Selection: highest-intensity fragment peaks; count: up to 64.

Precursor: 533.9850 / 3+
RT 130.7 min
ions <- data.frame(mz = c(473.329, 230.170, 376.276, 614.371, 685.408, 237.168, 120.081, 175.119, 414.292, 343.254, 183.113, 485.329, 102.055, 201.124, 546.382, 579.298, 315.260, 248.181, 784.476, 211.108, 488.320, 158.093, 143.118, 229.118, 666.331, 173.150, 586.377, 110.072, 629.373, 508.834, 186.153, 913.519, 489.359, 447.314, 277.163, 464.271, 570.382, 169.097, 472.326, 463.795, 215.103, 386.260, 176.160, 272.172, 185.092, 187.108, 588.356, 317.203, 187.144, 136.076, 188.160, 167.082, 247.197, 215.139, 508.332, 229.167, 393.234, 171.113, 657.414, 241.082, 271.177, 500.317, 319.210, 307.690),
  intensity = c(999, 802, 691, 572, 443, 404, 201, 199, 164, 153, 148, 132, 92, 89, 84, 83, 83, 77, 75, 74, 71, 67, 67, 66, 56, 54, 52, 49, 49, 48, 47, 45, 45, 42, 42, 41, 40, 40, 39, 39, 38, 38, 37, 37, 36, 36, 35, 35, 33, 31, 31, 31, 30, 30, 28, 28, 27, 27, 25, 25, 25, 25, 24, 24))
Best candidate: (+229.16)-LAAEAVEVDPK(+229.16) 99%
Mods: a TMT 6/10/11-plex tag on the N-terminus and a TMT 6/10/11-plex tag on K11 | Elemental formula: C66[13C]8H124N14[15N]2O22 | Explained intensity: 71% | Cleavages seen: 10 of 10 | Neutral mass: 1598.933 Da
Labelled peaks: 102.06: Imm-E; 143.12: internal AV-CO; 171.11: internal AV; 187.11: internal VD-CO; 201.12: internal VE-CO; 211.11: internal VE-H2O; 215.10: internal VD; 229.12: internal VE; 230.17: tag ion; 237.17: y2++; 315.26: a1+; 343.25: b1+; 376.28: y1+; 414.29: b2+; 473.33: y2+; 485.33: b3+; 586.38: a4+; 588.36: y3+; 614.37: b4+; 657.41: a5+; 685.41: b5+; 784.48: b6+; 913.52: b7+

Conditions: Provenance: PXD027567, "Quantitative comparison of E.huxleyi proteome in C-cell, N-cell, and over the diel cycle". organism=Emiliania huxleyi. The protein sample was treated with trypsin for digestion. Instrument = Q Exactive HF; fragmentation = HCD.